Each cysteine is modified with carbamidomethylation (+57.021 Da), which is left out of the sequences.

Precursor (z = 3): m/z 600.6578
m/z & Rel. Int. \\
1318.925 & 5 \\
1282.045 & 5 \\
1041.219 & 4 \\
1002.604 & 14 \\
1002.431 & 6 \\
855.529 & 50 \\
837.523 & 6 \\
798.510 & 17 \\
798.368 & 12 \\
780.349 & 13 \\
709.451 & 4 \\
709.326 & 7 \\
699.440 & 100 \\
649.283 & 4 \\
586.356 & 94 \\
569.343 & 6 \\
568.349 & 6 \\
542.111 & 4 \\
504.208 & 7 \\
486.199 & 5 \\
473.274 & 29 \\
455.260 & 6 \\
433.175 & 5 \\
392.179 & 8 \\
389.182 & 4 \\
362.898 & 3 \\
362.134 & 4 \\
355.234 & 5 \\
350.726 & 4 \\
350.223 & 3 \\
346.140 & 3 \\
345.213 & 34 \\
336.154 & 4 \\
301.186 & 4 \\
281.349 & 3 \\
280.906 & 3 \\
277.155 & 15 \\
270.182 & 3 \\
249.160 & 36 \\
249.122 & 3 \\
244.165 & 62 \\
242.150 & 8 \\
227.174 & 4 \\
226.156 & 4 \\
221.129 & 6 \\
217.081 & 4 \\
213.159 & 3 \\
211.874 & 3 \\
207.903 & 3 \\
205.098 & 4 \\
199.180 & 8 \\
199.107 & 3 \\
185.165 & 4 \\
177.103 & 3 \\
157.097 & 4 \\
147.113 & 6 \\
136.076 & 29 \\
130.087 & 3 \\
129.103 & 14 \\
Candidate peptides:
- LYDTFSAFGVILQTPK [99%]
Modifications: none | Precursor mass error: +0.6 ppm | Backbone bonds with an ion: 11 of 15 | Protein match: Splicing factor 3B subunit 4 (SF3B4, Q15427) | Protein's organism: Homo sapiens | Stretches of unproven order: L1-Y2, T4-A7
Fragment matches:
y1-H2O: 129.103
y1-NH3: 130.087
imm(Y): 136.076
y1: 147.113
internal-GV: 157.097
internal-FG-CO: 177.103
internal-VI-CO: 185.165
internal-TP: 199.107
internal-IL-CO: 199.180
internal-FG: 205.098
internal-VI: 213.159
internal-DT: 217.081
internal-TF-CO: 221.129
y2-H2O: 226.156
internal-IL: 227.174
internal-LQ: 242.150
y2: 244.165
internal-TF: 249.122
a2: 249.160
internal-GVI: 270.182
b2: 277.155
internal-TFS: 336.154
y3: 345.213
y6++: 350.223
internal-ILQ: 355.234
b3: 392.179
y4-H2O: 455.260
y4: 473.274
y5-H2O: 568.349
y5: 586.356
y6: 699.440
b6-H2O: 709.326
b7-H2O: 780.349
b7: 798.368
y7: 798.510
y8-H2O: 837.523
y8: 855.529
y9: 1002.604

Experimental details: Taxon: Homo sapiens. Experimental condition: run type: fraction series; strain: Hep3B; material: cells; health: hepatocellular carcinoma; method: Q Exactive, data-dependent LC-MS/MS; fraction: fraction 20. MS/MS fragmentation: HCD.